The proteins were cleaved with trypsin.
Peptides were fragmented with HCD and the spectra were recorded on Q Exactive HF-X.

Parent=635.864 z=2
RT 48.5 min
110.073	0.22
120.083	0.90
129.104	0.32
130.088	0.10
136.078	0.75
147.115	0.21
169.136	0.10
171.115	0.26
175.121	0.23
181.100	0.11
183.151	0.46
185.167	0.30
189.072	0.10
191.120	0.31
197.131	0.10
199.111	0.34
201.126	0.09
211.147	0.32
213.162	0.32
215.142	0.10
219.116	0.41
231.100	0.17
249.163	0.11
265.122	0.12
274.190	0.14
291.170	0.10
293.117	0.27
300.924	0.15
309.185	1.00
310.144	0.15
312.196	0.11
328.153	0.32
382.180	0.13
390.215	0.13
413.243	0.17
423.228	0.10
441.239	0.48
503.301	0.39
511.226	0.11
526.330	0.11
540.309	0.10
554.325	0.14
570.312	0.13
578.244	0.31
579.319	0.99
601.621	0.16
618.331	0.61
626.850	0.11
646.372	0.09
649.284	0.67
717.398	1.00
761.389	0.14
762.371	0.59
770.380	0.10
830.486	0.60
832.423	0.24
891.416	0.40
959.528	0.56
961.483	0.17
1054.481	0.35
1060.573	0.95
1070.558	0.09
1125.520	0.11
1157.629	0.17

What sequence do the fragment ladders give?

The neutral mass is 1269.713 Da for the 2+ precursor at m/z 635.864.

y-ion series, C-terminus onward, starting at 19.018 (water plus a proton):
y1 175.121: +156.103 = R
y3 390.215: +215.094 = a gap (could be N + T, or Q + S, in either order)
y4 503.301: +113.086 = L/I
y5 618.331: +115.030 = D
y6 717.398: +99.067 = V
y7 830.486: +113.088 = L/I
y8 959.528: +129.042 = E
y9 1060.573: +101.045 = T
y10 1157.629: +97.056 = P
Step from the final y ion to the whole peptide (MH+): 113.09 = L/I

b series (read from the N-terminus; start 1.007, a proton):
b2 211.147: +210.140 = a gap (could be L/I + P, in either order)
b3 312.196: +101.049 = T
b4 441.239: +129.043 = E
b5 554.325: +113.086 = L/I

So far the sequence reads LPTELVDL<215.094>R, with masses in place of the unread parts. Mass does not tell L from I, so L stands for either.

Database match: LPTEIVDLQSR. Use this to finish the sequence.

215.094 = QS (calculated 215.091)
Its calculated mass is 1269.693 Da, and the precursor gives 1269.713.

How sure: 99%
Fragment annotation:
mz,ion
175.12,y1
183.15,a2
211.15,b2
310.14,int(PTE-18)
312.20,b3
328.15,int(PTE)
390.22,y3
413.24,a4
423.23,b4-18
441.24,b4
503.30,y4
526.33,a5
540.31,int(PTEIV)
554.33,b5
570.31,y10-18^2
579.32,y10^2
618.33,y5
626.85,p-18^2
717.40,y6
830.49,y7
959.53,y8
1060.57,y9
1157.63,y10